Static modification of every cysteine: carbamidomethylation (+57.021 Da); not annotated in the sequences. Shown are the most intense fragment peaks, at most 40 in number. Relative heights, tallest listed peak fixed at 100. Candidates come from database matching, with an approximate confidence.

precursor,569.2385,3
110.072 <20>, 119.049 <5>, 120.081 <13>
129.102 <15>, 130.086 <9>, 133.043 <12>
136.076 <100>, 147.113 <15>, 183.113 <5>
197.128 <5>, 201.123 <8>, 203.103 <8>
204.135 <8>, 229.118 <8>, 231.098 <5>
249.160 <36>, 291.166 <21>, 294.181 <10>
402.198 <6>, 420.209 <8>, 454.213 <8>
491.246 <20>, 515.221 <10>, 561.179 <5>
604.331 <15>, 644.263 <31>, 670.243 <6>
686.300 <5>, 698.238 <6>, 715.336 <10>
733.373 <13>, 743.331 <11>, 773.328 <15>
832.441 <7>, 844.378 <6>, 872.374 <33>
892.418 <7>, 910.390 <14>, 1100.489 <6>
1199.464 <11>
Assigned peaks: immonium Y = 136.08 | a2 = 249.16 | immonium H = 110.07 | y1-H2O = 129.10 | y6 = 773.33 | y1 = 147.11 | y7 = 910.39 | immonium F = 120.08 | immonium C(cam) = 133.04 | y9 = 1199.46 | y2 = 294.18 | y1-NH3 = 130.09 | int(TE-CO) = 203.10 | y3 = 454.21 | int(TE) = 231.10 | y5 = 686.30
Sequences that fit:
- YLTECEHSTMCFK (prob. 99%)
PTMs: only the fixed ones; Molecular formula: C72H108N18O24S3; Calculated monoisotopic mass: 1704.6946 Da; Precursor error: -0.5 ppm; Intensity explained: 53%; Backbone bonds with an ion: 7 of 12; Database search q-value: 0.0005

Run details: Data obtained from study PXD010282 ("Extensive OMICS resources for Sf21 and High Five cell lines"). The study's record names Spodoptera frugiperda and Trichoplusia ni. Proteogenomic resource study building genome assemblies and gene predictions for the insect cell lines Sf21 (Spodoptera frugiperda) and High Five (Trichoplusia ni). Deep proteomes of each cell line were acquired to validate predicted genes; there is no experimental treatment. Experimental condition: strain: Sf21; material: cells; extract: tryptic peptides, high pH reversed-phase prefractionated; method: MaxQuant Andromeda peak list, HCD FTMS. Cleavage enzyme: trypsin. Fragment peaks have been charge-reduced to 1+ wherever their charge could be determined.